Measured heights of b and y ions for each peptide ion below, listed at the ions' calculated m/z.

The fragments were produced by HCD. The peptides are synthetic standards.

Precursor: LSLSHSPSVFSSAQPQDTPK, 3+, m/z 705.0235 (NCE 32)
147.113 150 y1
201.123 80 b2
244.166 180 y2
343.179 180 y6^2+
345.213 90 y3
454.745 30 b9^2+
460.240 100 y4
528.280 40 b10^2+
538.298 50 b5
588.299 120 y5
625.330 180 b6
685.352 999 y6
696.344 80 y13^2+
809.415 130 b8
813.410 130 y7
884.447 160 y8
908.484 350 b9
971.479 150 y9
1055.552 100 b10
1058.511 160 y10
1142.584 40 b11
1205.580 30 y11

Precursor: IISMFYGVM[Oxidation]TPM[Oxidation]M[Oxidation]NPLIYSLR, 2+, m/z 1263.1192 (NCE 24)
175.119 210 y1
288.203 105 y2
314.207 79 b3
375.235 526 y3
445.248 53 b4
538.298 999 y4
592.316 158 b5
651.382 237 y5
755.380 184 b6
812.401 105 b7
861.519 421 y7
885.933 79 y15^2+
911.470 210 b8
967.465 289 y16^2+
975.562 105 y8
1040.999 131 y17^2+
1058.505 210 b9
1106.519 79 y18^2+
1150.035 79 y19^2+
1159.553 237 b10
1366.686 841 y11
1467.733 473 y12
1614.769 421 y13
1664.719 53 b14
1770.859 368 y15
1933.922 131 y16
1987.940 79 b17

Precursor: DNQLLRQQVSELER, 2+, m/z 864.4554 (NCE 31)
175.119 291 y1
358.136 125 b3
417.246 125 y3
471.220 83 b4
633.320 83 y5
732.389 42 y6
806.942 999 y13^2+
860.447 42 y7
988.506 83 y8
1311.665 83 b11
1553.792 83 b13